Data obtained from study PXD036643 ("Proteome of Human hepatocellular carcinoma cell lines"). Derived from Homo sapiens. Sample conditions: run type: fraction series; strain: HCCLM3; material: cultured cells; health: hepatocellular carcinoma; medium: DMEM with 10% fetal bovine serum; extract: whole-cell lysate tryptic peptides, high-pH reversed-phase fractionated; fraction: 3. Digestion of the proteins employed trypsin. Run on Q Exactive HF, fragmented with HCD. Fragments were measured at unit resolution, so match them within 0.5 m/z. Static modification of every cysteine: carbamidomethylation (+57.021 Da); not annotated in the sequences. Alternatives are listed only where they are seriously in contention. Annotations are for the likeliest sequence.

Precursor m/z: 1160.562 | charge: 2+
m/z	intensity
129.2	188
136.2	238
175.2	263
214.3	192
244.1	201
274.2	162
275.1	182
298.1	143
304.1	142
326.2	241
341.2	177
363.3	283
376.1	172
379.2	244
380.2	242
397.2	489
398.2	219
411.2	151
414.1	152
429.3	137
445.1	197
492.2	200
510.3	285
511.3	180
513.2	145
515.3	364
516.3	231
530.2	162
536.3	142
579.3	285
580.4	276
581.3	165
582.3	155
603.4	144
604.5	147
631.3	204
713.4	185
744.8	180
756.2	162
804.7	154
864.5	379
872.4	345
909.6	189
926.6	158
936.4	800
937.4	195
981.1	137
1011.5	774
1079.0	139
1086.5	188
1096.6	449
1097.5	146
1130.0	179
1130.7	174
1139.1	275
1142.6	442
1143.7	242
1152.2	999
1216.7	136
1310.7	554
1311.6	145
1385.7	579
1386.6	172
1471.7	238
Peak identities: y1 +R 175.2 | y2 +E 304.1 | y4 +PE 530.2 | y5 +T 631.3 | y8 +AAV 872.4 | y10 +VD 1086.5 | y15++ 804.7 | b2 +(-17.03)-QY 275.1 | b3 +T 376.1 | b6 +SIH 713.4 | y4-NH3 513.2 | b4-H2O 445.1 | b11-H2O 1216.7 | imm. Y 136.2
Ranked matches:
1) (-17.03)-QYTSIHHGVVEVDAAVTPEER | 90%
Modifications: cyclisation to pyroglutamate on the N-terminus | Molecular formula: C101H154N28O35 | Share of listed intensity explained: 17% | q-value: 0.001 | Organism: Homo sapiens | Neutral mass: 2319.109 Da